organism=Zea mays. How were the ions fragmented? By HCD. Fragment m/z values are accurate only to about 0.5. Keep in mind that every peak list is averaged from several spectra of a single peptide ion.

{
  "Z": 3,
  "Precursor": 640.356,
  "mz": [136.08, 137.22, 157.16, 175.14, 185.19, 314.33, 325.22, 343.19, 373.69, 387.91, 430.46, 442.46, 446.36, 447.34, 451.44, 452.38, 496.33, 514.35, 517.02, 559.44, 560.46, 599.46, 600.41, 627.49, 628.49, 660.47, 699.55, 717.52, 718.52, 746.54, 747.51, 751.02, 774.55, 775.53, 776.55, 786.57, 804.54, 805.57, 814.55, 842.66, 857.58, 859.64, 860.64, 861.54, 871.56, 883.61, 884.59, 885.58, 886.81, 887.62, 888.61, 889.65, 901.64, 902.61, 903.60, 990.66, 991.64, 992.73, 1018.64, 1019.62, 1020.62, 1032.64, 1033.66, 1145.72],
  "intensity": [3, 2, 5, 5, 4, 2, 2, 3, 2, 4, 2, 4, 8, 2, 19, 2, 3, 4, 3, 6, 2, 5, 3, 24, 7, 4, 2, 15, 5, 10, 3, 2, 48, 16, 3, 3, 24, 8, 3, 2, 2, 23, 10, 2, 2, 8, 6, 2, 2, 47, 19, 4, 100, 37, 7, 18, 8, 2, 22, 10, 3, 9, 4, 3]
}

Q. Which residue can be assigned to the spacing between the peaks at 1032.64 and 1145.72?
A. The residue matching the gap of 113.08 is leucine or isoleucine (L/I), residue mass 113.08.

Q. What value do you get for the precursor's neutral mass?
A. Evaluating 3 × (m/z − 1.00728) gives 1918.046 Da.

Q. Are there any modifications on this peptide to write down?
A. No, none.

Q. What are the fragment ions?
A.
175.14	y1
446.36	y4
559.44	y5
660.47	y6
717.52	y7
804.54	y8
901.64	y9
451.44	y9(2+)
1032.64	y10
517.02	y10(2+)
1145.72	y11
514.35	b5
627.49	b6
774.55	b7
387.91	b7(2+)
887.62	b8
1018.64	b9
157.16	y1-18
786.57	y8-18
883.61	y9-18
496.33	b5-18
599.46	a6
746.54	a7
859.64	a8
990.66	a9
447.34	y4 M+1
560.46	y5 M+1
628.49	b6 M+1
718.52	y7 M+1
775.53	b7 M+1
805.57	y8 M+1
888.61	b8 M+1
902.61	y9 M+1
1019.62	b9 M+1
1033.66	y10 M+1

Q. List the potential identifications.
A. {"RNGVSIFLMPSGTIGTLR": "99%"}